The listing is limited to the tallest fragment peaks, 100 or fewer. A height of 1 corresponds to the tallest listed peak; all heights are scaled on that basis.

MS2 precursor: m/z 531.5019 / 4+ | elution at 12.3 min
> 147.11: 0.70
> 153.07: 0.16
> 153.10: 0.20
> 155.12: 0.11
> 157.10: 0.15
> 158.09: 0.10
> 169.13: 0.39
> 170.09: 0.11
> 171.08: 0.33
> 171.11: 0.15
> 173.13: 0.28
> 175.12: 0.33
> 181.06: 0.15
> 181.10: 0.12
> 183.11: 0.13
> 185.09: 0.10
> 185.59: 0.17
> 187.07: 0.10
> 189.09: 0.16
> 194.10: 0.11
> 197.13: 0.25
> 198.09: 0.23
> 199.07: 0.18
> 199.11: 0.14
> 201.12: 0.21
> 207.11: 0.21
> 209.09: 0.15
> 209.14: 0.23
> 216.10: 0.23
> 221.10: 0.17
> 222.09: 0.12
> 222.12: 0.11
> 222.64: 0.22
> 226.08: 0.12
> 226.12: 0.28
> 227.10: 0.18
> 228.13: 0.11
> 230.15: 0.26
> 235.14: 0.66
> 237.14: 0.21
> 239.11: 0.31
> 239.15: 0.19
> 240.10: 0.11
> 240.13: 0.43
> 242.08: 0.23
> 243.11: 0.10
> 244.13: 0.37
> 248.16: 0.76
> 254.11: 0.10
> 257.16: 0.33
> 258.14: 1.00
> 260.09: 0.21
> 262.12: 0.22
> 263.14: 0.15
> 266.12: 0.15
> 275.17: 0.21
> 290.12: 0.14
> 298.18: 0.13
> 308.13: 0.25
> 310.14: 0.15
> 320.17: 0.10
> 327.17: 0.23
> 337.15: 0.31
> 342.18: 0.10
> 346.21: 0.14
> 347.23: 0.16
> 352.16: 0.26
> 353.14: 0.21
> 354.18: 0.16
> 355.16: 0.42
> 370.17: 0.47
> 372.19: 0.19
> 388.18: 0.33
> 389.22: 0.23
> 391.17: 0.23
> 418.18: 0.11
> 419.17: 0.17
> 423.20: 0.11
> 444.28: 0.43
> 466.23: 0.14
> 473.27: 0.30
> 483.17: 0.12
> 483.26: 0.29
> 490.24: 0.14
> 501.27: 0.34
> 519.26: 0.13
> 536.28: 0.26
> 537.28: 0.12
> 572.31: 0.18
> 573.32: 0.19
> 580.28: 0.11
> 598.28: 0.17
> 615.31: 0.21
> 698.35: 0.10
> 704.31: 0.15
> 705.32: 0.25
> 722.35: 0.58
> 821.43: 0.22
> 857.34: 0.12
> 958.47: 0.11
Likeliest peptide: KDGSINTSQSM(+15.99)HVGEFNQK [confident]
Molecular formula: C87H139N27O33S | Theoretical neutral mass: 2121.9749 Da | Precursor mass error: +1.7 ppm | Matched intensity: 36% | Species: Homo sapiens | Measured neutral mass: 2121.978 Da | Residues the ladder does not order: K1-D2, G3-S4, T7-Q9, S10-M11, G14-E15
Fragment annotation: 147.11 y1, 185.59 b4-H2O++, 226.12 b2-H2O, 227.10 b2-NH3, 242.08 int DGS-H2O, 244.13 b2, 257.16 y2-H2O, 258.14 y2-NH3, 260.09 int DGS, 275.17 y2, 370.17 b4-H2O, 372.19 y3-NH3, 388.18 b4, 389.22 y3, 423.20 int HVGE, 466.23 b9++, 473.27 a5, 483.26 b5-H2O, 501.27 b5, 519.26 y4-NH3, 536.28 y4, 598.28 b6-NH3, 615.31 b6, 698.35 b7-H2O, 705.32 y6-NH3, 722.35 y6, 821.43 y7, 958.47 y8

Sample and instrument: The sample under study is from Homo sapiens. Sample details: material: urinary exosomes. Digestion protease: trypsin. Precursors were fragmented using HCD.